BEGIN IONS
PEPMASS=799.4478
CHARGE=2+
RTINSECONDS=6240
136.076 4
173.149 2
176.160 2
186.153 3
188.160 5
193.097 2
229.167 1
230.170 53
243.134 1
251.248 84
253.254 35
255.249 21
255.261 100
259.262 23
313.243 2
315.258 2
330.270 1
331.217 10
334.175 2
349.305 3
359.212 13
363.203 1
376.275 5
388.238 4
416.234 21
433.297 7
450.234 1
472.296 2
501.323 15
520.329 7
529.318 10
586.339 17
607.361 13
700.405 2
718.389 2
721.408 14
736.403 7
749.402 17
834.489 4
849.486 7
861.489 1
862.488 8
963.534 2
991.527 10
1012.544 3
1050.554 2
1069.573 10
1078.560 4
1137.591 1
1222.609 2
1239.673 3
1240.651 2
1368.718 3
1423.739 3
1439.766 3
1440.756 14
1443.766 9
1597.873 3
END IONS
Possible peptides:
1. (tmt)-EGIGYLESSGK(tmt) | 99%
Mods: a TMT 6/10/11-plex tag on the N-terminus and a TMT 6/10/11-plex tag on K11 | Theoretical neutral mass: 1596.8765 Da | Error: +2.9 ppm | Intensity explained: 45% | Bonds covered: 10 of 10 | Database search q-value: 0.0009 | Stretches of unproven order: none
Interpreted peaks: 136.076 is Imm-Y, 230.170 is intact tag, 331.217 is a1, 334.175 is internal-IGY, 359.212 is b1, 376.275 is y1, 388.238 is a2, 416.234 is b2, 433.297 is y2, 501.323 is a3, 520.329 is y3, 529.318 is b3, 586.339 is b4, 607.361 is y4, 718.389 is y5-H2O, 721.408 is a5, 736.403 is y5, 749.402 is b5, 834.489 is a6, 849.486 is y6, 862.488 is b6, 963.534 is a7, 991.527 is b7, 1012.544 is y7, 1069.573 is y8, 1078.560 is b8, 1222.609 is b10, 1239.673 is y10, 1597.873 is parent

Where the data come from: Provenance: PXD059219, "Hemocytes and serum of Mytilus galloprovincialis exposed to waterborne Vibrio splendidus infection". The sample was obtained from Mytilus galloprovincialis. The protease used was trypsin. Acquisition instrument: LTQ Orbitrap Elite.